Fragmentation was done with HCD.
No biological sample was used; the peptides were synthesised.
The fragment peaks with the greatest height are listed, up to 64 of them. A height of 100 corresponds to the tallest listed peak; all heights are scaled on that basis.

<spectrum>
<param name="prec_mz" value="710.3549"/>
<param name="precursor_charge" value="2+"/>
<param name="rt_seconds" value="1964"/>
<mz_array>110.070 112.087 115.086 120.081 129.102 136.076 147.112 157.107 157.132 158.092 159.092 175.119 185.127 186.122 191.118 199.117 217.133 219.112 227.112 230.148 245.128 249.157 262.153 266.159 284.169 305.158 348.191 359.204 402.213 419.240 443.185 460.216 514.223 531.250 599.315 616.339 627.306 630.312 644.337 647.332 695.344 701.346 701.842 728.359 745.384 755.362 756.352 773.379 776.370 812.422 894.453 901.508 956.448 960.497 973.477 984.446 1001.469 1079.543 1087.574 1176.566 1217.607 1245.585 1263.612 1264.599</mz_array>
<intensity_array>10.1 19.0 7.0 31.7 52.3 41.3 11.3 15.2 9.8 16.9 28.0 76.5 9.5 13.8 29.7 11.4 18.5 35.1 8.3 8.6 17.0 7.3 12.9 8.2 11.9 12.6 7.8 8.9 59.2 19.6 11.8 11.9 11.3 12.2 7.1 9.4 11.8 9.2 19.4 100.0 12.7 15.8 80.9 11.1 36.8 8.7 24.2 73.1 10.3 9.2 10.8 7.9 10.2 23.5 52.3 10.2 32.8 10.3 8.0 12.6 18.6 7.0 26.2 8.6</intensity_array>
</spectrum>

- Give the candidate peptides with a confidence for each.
  RSSEALEPMPFR
Estimated probability: 99%
Alternative assignments: n/a

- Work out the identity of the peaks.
  647.33 y5 | 701.84 p-NH3²⁺ | 175.12 y1 | 773.38 b7 | 402.21 y3-NH3 | 973.48 a9 | 745.38 a7 | 1001.47 b9 | 120.08 immonium F | 1263.61 y11 | 756.35 b7-NH3 | 960.50 y8 | 419.24 y3 | 644.34 b6 | 112.09 immonium R-NH3 | 217.13 int PF-CO | 245.13 int PF | 158.09 y1-NH3 | 701.35 p-H2O²⁺ | 157.11 y1-H2O | 305.16 y2-NH3 | 1176.57 y10 | 531.25 b5 | 460.22 b4 | 443.19 b4-NH3 | 627.31 b6-NH3 | 514.22 b5-NH3 | 776.37 y6 | 984.45 b9-NH3 | 157.13 int AL-CO | 185.13 int AL | 616.34 a6 | 630.31 y5-NH3 | 755.36 b7-H2O | 227.11 b2-NH3 | 1245.59 b11

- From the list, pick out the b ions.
  b4, b5, b6, b7, b9 and b11.

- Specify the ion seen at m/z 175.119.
  m/z 175.119 corresponds to y1, i.e. the last residue (R), charge 1+.

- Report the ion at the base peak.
  The ion y5 accounts for m/z 647.332: the last 5 residues (PMPFR), charge 1+.

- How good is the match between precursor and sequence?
  The calculated m/z is 710.3561, so the error is -1.7 ppm.